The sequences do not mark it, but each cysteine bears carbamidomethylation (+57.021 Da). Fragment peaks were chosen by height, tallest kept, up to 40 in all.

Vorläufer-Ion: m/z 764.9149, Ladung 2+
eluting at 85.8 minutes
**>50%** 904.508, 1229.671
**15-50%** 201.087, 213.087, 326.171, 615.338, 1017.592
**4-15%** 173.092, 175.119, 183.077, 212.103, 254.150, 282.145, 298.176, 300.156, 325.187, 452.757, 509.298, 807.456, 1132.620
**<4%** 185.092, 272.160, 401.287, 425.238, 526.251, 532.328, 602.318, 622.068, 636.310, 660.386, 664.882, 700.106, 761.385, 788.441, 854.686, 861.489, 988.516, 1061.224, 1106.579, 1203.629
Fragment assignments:
| m/z | ion |
|---|---|
| 173.09 | a2+ |
| 175.12 | y1+ |
| 183.08 | b2-H2O+ |
| 185.09 | PN[Deamidated]-CO internal |
| 201.09 | b2+ |
| 213.09 | PN[Deamidated] internal |
| 272.16 | a3+ |
| 282.15 | b3-H2O+ |
| 300.16 | b3+ |
| 326.17 | PN[Deamidated]I internal |
| 401.29 | y3+ |
| 425.24 | VPN[Deamidated]I internal |
| 452.76 | y7++ |
| 509.30 | y8++ |
| 532.33 | y4+ |
| 615.34 | y10++ |
| 660.39 | y5+ |
| 807.46 | y6+ |
| 904.51 | y7+ |
| 1017.59 | y8+ |
| 1132.62 | y9+ |
| 1229.67 | y10+ |
Call: EAVPN[Deamidated]IPFQMLLR 0.99
Chemical formula: C70H113N17O19S
Calculated mass: 1527.8119 Da
Precursor error: +2.2 ppm
Bond coverage: 10 of 12
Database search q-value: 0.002
Protein's organism: Toxoplasma gondii
Order not shown by the fragments: E1-A2

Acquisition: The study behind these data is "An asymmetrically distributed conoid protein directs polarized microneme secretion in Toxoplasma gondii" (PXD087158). The sample is from Toxoplasma gondii ME49. Biotinylated proteins enriched on streptavidin magnetic beads, separated by SDS-PAGE, in-gel reduced, alkylated and trypsin-digested; peptides analysed by LC-MS/MS on Orbitrap Astral and Orbitrap Eclipse. Experimental condition: extract: streptavidin enrichment of biotinylated proteins, in-gel tryptic digest. Proteolytic enzyme: trypsin.